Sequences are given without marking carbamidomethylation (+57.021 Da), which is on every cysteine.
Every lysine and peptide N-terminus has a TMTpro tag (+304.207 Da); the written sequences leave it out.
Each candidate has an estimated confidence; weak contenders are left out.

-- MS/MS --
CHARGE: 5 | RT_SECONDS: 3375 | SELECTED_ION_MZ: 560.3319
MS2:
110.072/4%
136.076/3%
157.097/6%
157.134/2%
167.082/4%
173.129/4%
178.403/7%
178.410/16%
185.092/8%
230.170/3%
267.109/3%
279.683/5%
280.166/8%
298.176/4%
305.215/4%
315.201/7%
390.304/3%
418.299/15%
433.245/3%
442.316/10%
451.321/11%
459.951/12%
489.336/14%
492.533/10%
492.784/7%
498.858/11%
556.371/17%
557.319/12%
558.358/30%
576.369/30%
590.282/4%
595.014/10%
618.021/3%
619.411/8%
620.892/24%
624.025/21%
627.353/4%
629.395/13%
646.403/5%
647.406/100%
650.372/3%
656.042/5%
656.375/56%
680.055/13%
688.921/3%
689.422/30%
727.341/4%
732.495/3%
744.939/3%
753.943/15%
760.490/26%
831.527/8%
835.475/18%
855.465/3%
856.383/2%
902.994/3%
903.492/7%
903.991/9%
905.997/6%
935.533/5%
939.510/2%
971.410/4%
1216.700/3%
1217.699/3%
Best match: LASALAPSIYEHEDIKK
Confidence in the match: near certain
Mods: only the fixed ones; Precursor mass error: +0.9 ppm; Explained intensity: 82%; Bond coverage: 16 of 16; Protein match: DNA replication licensing factor MCM4 (MCM4, P33991); Species: Homo sapiens; Measured neutral mass: 2796.623 Da; Order not shown by the fragments: none
Ion assignments: 451.321: y1; 442.316: y2++; 498.858: y3++; 556.371: y4++; 620.892: y5++; 689.422: y6++; 459.951: y6+++; 753.943: y7++; 835.475: y8++; 557.319: y8+++; 595.014: y9+++; 935.533: y10++; 624.025: y10+++; 656.375: y11+++; 680.055: y12+++; 418.299: b1; 489.336: b2; 576.369: b3; 647.406: b4; 760.490: b5; 831.527: b6; 744.939: y7-H2O++; 558.358: b3-H2O; 629.395: b4-H2O; 390.304: a1; 619.411: a4; 732.495: a5; 157.097: internal-PS-CO; 167.082: internal-PS-H2O; 185.092: internal-PS; 267.109: internal-EH; 280.166: internal-PSI-H2O; 298.176: internal-PSI; 590.282: internal-PSIYE; 727.341: internal-PSIYEH; 110.072: Imm-H; 136.076: Imm-Y; 305.215: tag ion

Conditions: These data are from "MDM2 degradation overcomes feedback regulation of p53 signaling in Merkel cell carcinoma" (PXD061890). The sample comes from Homo sapiens. For digestion, trypsin was used. Data were collected with HCD fragmentation on Orbitrap Fusion Lumos.